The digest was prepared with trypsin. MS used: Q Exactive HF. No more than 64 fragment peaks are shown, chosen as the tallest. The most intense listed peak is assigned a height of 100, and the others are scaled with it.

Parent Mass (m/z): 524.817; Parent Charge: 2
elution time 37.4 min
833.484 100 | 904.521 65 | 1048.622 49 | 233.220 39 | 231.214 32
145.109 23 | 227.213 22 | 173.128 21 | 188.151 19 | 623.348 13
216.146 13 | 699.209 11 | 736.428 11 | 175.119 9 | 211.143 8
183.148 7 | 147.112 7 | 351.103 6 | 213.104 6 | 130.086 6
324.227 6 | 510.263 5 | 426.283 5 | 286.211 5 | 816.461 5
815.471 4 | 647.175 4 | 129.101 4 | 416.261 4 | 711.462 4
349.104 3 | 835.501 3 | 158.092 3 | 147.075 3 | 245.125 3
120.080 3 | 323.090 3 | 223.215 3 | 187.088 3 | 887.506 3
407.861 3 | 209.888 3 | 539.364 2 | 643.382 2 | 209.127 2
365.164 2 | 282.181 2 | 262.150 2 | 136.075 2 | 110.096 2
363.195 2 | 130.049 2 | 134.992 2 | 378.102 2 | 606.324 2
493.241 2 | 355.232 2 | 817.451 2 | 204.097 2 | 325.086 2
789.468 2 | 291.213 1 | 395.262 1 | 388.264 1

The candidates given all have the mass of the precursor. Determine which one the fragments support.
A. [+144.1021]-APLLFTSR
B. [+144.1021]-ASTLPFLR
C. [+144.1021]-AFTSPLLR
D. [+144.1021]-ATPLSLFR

A, sequence [+144.1021]-APLLFTSR. Matched b and y fragment ions: 10 for A, 3 for B, 3 for C and 3 for D.

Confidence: 0.99
Peak identities: {"y(1)": 175.119, "y(2)": 262.150, "y(3)": 363.195, "y(4)": 510.263, "y(5)": 623.348, "y(6)": 736.428, "y(7)": 833.484, "b(1)": 216.146, "b(3)": 426.283, "b(4)": 539.364, "y(1)-NH3": 158.092, "y(2)-NH3": 245.125, "y(4)-NH3": 493.241, "y(5)-NH3": 606.324, "y(7)-H2O": 815.471, "y(7)-NH3": 816.461, "a(1)": 188.151, "prec": 1048.622, "int(PLL)": 324.227, "imm F": 120.080, "cleaved tag": 145.109}